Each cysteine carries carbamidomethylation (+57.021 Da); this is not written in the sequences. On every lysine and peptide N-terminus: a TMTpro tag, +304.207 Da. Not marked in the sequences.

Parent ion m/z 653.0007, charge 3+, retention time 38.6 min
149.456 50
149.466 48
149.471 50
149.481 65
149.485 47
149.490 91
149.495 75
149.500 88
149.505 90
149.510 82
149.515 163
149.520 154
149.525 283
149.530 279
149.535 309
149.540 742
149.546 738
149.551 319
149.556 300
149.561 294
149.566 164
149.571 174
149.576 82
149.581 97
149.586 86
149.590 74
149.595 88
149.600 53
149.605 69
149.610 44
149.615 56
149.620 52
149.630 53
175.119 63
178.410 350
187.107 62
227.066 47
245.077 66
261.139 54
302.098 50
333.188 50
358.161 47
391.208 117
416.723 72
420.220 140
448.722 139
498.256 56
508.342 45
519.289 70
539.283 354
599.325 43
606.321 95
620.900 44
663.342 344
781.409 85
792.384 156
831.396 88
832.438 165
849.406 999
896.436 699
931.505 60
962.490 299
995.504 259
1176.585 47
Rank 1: SM[Oxidation]IEDVLGEGSVSASR, 99%
Elemental formula: C74[13C]7H138N20[15N]2O31S; Monoisotopic mass: 1955.9795 Da; Bond coverage: 12 of 15; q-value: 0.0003
Peaks accounted for: 175.119 [y1], 333.188 [y3], 358.161 [IED internal], 420.220 [y4], 519.289 [y5], 539.283 [b2], 606.321 [y6], 663.342 [y7], 781.409 [b4], 792.384 [y8], 831.396 [y9-H2O], 832.438 [b5-CH4SO], 849.406 [y9], 896.436 [b5], 931.505 [b6-CH4SO], 962.490 [y10], 995.504 [b6], 1176.585 [y12]

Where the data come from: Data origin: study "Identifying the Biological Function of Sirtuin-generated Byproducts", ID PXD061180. Sample: Homo sapiens. Sample conditions: strain: HCT116; material: cell lysate; extract: soluble fraction after 48-58 °C heat gradient; multiplexed treatments: water control, O-acetyl-ADP-ribose, ADP-ribose, nicotinamide, NAD, AMP (1 mM each). The sample was digested using trypsin. Instrument: Orbitrap Fusion Lumos (fragmentation by HCD).